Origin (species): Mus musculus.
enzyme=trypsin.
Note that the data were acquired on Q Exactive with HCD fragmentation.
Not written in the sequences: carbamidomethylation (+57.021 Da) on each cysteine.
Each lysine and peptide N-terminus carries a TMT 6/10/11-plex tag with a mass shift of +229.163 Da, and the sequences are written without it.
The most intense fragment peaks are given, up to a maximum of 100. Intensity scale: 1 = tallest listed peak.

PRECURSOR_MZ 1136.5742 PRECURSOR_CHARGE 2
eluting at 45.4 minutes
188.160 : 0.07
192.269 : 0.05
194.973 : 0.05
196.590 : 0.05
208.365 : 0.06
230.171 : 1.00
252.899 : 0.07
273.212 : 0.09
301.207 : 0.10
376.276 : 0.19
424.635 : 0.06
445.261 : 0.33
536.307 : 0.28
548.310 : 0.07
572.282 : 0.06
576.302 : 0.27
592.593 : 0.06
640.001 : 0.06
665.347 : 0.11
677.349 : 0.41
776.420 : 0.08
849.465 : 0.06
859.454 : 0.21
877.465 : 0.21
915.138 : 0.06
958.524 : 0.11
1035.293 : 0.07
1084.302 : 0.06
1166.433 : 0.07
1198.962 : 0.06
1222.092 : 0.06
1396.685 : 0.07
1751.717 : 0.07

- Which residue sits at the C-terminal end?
  The residue is lysine (K).

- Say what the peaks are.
  230.171 [whole tag], 273.212 [a1], 301.207 [b1], 376.276 [y1], 445.261 [b3], 536.307 [y2], 548.310 [a4], 576.302 [b4], 665.347 [y3], 677.349 [b5], 776.420 [b6], 849.465 [y5], 859.454 [b7-H2O], 877.465 [b7], 958.524 [b8-H2O]

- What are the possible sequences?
  AGSMTVTVGETCALECK
Posterior probability: 99%

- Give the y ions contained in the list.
  y1, y2, y3 and y5.

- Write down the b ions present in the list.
  b1, b3, b4, b5, b6 and b7.

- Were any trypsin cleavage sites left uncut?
  None.

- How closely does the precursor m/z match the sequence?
  Theoretical m/z = 1136.5730, thus error = +1.0 ppm.